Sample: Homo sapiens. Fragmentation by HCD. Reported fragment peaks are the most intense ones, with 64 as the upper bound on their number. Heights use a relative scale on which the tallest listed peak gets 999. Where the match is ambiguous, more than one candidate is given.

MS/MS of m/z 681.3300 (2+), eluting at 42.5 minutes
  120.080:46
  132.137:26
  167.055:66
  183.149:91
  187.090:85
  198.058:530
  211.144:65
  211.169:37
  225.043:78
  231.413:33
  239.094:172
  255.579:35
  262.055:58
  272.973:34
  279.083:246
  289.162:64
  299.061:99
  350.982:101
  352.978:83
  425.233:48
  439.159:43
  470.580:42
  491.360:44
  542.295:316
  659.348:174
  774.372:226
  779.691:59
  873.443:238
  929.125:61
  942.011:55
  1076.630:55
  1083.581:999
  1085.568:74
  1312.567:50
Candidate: MM[Oxidation]PLVDQLENR (0.60); M[Oxidation]MPLVDQLENR (0.35)
Same sequence; the site is what is uncertain.
Measured neutral mass: 1360.645 Da
Annotated peaks for the leading candidate: 183.149 internal-PL-CO, 211.144 internal-PL, 279.083 b2, 289.162 y2, 542.295 y9++, 659.348 y5, 774.372 y6, 873.443 y7, 1083.581 y9